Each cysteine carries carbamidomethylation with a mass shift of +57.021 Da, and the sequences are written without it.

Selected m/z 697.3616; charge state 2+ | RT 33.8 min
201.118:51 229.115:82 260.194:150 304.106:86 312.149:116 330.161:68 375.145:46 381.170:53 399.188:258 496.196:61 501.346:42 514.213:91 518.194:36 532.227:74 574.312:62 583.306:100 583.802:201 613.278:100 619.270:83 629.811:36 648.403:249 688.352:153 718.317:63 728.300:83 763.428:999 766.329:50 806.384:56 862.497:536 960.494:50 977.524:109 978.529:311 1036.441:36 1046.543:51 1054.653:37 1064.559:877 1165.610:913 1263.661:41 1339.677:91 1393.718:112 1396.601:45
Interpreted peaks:
y2 260.194
y5 501.346
y6 648.403
y7 763.428
y8 862.497
y9 977.524
y10 1064.559
y11 1165.610
y11++ 583.306
b2 229.115
b3 330.161
b5 532.227
y9-NH3 960.494
y10-H2O 1046.543
y11-H2O++ 574.312
b3-H2O 312.149
b4-H2O 399.188
b5-H2O 514.213
b6-H2O 613.278
b7-H2O 728.300
a2 201.118
precursor-H2O++ 688.352
precursor 1393.718
Ranking:
1. EVTSDVDFAAVLK - confident
Modified residues: none; Precursor error: -3.6 ppm; Backbone bonds with an ion: 8 of 12; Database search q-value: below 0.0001; Measured neutral mass: 1392.709 Da; Order not fixed by the main ion series: E1-V2, A9-V11, L12-K13

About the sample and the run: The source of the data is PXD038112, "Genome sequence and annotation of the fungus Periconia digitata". Sample species: Periconia digitata. Sample details: strain: Y3 (CNCM I-4278); material: mycelium. Proteolytic enzyme: trypsin. These spectra were measured on timsTOF Pro.